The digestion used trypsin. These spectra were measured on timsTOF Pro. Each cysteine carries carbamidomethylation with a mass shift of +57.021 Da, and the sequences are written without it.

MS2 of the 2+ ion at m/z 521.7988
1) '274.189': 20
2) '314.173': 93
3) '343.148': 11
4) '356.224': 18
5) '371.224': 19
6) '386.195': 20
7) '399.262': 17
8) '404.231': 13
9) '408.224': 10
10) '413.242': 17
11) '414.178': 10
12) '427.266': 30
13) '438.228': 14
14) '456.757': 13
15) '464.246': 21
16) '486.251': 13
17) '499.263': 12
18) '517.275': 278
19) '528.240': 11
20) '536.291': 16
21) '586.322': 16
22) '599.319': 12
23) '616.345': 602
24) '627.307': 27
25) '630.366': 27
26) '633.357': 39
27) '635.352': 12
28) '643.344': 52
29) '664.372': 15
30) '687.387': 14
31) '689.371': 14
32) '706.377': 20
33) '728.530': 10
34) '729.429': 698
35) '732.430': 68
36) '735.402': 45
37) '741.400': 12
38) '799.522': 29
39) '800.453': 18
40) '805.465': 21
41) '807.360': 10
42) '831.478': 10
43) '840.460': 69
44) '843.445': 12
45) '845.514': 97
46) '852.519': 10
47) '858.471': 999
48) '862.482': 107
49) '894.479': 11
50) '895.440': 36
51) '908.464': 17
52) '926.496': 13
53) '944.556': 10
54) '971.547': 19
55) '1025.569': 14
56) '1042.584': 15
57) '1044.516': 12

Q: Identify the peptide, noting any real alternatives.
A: ALEIVNEVR
Confidence in the match: 0.99
Not ruled out: none in contention

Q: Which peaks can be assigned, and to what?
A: y7 (858.471); y6 (729.429); y5 (616.345); y4 (517.275); b3 (314.173); y7-H2O (840.460); y2 (274.189); y4-H2O (499.263); y5-NH3 (599.319)

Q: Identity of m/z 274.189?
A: You are looking at y2 at m/z 274.189, which corresponds to the last 2 residues (VR), charge 1+.

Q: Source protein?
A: Dynamin GTPase (L915_14329, W2KMW5), residues 691 to 699 (other genes whose proteins hold it: 1).

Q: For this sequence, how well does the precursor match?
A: Compared with the calculated m/z (521.7982), the error amounts to +1.1 ppm.